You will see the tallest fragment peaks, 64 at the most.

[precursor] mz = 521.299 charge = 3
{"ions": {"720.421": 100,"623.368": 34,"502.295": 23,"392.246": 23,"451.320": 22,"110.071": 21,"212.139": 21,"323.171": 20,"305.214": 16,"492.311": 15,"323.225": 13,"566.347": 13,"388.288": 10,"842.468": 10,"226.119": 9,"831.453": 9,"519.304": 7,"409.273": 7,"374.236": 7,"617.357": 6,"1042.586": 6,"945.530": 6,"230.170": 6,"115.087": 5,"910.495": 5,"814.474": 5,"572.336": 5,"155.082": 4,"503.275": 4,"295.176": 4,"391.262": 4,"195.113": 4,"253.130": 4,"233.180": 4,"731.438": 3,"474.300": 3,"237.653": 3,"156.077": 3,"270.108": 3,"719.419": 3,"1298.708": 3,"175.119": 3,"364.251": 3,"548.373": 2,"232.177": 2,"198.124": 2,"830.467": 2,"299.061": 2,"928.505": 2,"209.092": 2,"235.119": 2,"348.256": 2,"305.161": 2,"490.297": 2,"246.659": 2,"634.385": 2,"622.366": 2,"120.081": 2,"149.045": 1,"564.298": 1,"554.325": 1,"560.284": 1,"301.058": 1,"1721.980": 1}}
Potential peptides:
1) [TMTpro]-SQPPQPGDK[TMTpro] (99%)
Elemental formula: C56[13C]14H114N14[15N]4O21
Calculated mass: 1560.8757 Da
From protein: Disheveled-associated activator of morphogenesis 1 (Daam1, A0A8I6GM04)
Species: Rattus norvegicus
Precursor neutral mass: 1560.875 Da
Order not fixed by the main ion series: P4-Q5
Identified fragments: 451.320 -> y1; 566.347 -> y2; 623.368 -> y3; 720.421 -> y4; 945.530 -> y6; 1042.586 -> y7; 392.246 -> b1; 617.357 -> b3; 842.468 -> b5; 830.467 -> y5-H2O; 831.453 -> y5-NH3; 928.505 -> y6-NH3; 502.295 -> b2-H2O; 503.275 -> b2-NH3; 364.251 -> a1; 492.311 -> a2; 814.474 -> a5; 155.082 -> PG internal; 195.113 -> PP internal; 198.124 -> QP-CO internal; 226.119 -> QP internal; 270.108 -> PGD internal; 323.171 -> QPP internal; 305.214 -> intact tag

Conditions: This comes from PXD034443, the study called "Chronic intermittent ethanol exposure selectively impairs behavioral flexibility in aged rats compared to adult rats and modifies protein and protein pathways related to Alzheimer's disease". The biological material was derived from Rattus norvegicus. Experimental condition: material: hippocampus; time: aged (70 weeks old at start); tmt mix: ethanol gavage and water gavage rats; fraction: 22. Enzymatic digestion was performed using trypsin. Instrument used: Q Exactive HF.